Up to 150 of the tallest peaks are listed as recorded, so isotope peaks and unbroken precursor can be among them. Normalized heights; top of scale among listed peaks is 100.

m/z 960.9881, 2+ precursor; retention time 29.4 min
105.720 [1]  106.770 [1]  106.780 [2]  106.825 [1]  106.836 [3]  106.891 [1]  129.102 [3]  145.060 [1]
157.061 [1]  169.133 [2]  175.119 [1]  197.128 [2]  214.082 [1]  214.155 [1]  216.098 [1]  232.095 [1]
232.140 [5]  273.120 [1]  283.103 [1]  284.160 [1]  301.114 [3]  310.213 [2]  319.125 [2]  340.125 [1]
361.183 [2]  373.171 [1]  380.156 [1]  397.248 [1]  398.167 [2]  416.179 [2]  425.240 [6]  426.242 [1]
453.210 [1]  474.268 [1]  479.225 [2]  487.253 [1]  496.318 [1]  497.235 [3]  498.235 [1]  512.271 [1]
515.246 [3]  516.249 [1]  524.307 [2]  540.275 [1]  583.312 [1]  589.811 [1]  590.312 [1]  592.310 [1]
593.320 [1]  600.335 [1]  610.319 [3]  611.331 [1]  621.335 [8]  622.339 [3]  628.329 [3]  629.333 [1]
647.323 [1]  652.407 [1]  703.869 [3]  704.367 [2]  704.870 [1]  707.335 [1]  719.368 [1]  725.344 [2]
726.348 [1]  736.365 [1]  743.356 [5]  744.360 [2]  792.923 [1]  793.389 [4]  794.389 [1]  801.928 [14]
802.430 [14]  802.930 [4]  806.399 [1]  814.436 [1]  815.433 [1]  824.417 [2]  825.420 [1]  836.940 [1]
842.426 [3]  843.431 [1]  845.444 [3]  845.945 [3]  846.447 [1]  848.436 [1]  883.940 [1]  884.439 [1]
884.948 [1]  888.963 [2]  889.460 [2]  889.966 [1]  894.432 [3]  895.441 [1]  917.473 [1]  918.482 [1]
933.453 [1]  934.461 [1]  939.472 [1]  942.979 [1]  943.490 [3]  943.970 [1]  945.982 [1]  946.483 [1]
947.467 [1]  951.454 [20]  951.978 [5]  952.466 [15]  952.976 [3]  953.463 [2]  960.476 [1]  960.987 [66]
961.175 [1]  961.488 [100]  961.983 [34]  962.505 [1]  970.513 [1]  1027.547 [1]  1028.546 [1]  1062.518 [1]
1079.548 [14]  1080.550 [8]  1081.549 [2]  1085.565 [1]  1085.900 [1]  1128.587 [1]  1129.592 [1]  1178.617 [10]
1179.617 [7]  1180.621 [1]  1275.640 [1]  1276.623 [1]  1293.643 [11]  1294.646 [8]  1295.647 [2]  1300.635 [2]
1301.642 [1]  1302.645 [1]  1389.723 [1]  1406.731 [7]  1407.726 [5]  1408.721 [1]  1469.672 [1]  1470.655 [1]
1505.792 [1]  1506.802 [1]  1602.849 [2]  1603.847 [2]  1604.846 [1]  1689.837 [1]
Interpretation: SGSSPVLDVKGTGDFLEGR (almost certain)
Calculated mass: 1919.9589 Da; Matched intensity: 87%; Bond coverage: 18 of 18; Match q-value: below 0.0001
Fragment annotation: 175.119 y1; 232.140 y2; 361.183 y3; 474.268 y4; 621.335 y5; 736.365 y6; 793.389 y7; 894.432 y8; 951.454 y9; 1079.548 y10; 540.275 y10^2; 1178.617 y11; 589.811 y11^2; 1293.643 y12; 647.323 y12^2; 1406.731 y13; 703.869 y13^2; 1505.792 y14; 1602.849 y15; 801.928 y15^2; 845.444 y16^2; 888.963 y17^2; 917.473 y18^2; 145.060 b2; 232.095 b3; 319.125 b4; 416.179 b5; 515.246 b6; 628.329 b7; 743.356 b8; 842.426 b9; 970.513 b10; 1027.547 b11; 1128.587 b12; 1300.635 b14; 1689.837 b17; 1062.518 y10-17; 1275.640 y12-18; 1276.623 y12-17; 792.923 y15-18^2; 214.082 b3-18; 301.114 b4-18; 398.167 b5-18; 497.235 b6-18; 610.319 b7-18; 725.344 b8-18; 824.417 b9-18; 487.253 a6; 600.335 a7; 814.436 a9; 951.978 parent-18^2; 960.987 parent^2; 169.133 int(PV-28); 197.128 int(PV); 216.098 int(GTG); 284.160 int(SPV); 310.213 int(PVL); 397.248 int(SPVL); 425.240 int(PVLD); 524.307 int(PVLDV); 652.407 int(PVLDVK); 426.242 int(PVLD) M+1; 498.235 b6-18 M+1; 516.249 b6 M+1; 590.312 y11^2 M+1; 622.339 y5 M+1; 629.333 b7 M+1; 704.367 y13^2 M+1; 704.870 y13^2 M+2; 726.348 b8-18 M+1; 744.360 b8 M+1; 794.389 y7 M+1; 802.430 y15^2 M+1; 802.930 y15^2 M+2; 815.433 a9 M+1; 825.420 b9-18 M+1; 843.431 b9 M+1; 845.945 y16^2 M+1; 846.447 y16^2 M+2; 889.460 y17^2 M+1; 889.966 y17^2 M+2; 895.441 y8 M+1; 961.488 parent^2 M+1; 961.983 parent^2 M+2; 1028.546 b11 M+1; 1080.550 y10 M+1; 1081.549 y10 M+2; 1129.592 b12 M+1; 1179.617 y11 M+1; 1180.621 y11 M+2; 1294.646 y12 M+1; 1295.647 y12 M+2; 1301.642 b14 M+1; 1302.645 b14 M+2; 1407.726 y13 M+1; 1408.721 y13 M+2; 1506.802 y14 M+1; 1603.847 y15 M+1; 1604.846 y15 M+2

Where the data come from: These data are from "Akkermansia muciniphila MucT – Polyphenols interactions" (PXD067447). The biological source of the sample is Akkermansia muciniphila ATCC BAA-835. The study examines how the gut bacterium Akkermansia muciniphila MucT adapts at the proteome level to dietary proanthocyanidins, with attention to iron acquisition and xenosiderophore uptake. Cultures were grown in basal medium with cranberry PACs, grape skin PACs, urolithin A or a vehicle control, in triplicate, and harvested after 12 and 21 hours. Recorded for this sample: strain: MucT (ATCC BAA-835); material: cells; medium: basal medium; treatment: vehicle control; time: 21 h. Digestion of the proteins employed trypsin. Spectra were acquired by HCD fragmentation; the instrument was Orbitrap Exploris 480.